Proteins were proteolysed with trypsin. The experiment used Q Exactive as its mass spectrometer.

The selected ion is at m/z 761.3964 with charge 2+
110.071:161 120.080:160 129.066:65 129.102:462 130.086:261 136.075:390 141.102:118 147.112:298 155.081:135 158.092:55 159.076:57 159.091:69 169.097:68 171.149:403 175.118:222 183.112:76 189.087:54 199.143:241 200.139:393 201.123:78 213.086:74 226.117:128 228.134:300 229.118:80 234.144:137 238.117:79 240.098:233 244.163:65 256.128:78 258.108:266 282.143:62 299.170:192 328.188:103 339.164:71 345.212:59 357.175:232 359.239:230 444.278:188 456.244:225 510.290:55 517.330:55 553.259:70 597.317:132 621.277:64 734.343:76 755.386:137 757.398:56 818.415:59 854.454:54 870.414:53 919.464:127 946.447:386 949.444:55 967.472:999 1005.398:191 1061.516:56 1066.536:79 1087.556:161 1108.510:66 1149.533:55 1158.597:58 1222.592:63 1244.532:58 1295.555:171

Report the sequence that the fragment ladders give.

A neutral mass of 1520.778 Da follows from the precursor at m/z 761.3964 with charge 2+.

Reading the y ions from the C-terminus, with water plus a proton (19.018) as the start:
y1 147.112: +128.094 = K
y2 234.144: +87.032 = S
y4 510.290: +276.146 = tentatively L/I + Y, order unknown
y5 597.317: +87.027 = S
y7 755.386: +158.069 = tentatively A + S, or G + T, order unknown
y8 870.414: +115.028 = D
y9 967.472: +97.058 = P
y10 1066.536: +99.064 = V
Remainder from the last y ion to MH+: 455.25 = an open gap

With a proton (1.007) as the starting point, the b ladder from the N-terminus reads:
b2 199.143: +198.136 = a mass that would fit V + V
b3 328.188: +129.045 = E
b4 456.244: +128.056 = Q

What the steps support is [198.136 Da]EQVPD[158.069 Da]S[276.146 Da]SK; they leave the rest open.

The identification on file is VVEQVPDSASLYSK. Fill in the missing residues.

- VV: calculated 198.137, observed 198.136
- SA: calculated 158.069, observed 158.069
- LY: calculated 276.147, observed 276.146
Its calculated mass is 1520.772 Da, and the precursor gives 1520.778.

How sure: 99%
Fragment annotation:
y9 967.472
y1-H2O 129.102
a2 171.149
imm Y 136.075
y1 147.112
y1-NH3 130.086
b2 199.143
int. VEQ 357.175
b4 456.244
y7 755.386
y2 234.144
y5 597.317
b3 328.188
y10 1066.536
int. VEQ-H2O 339.164
y4 510.290
y8 870.414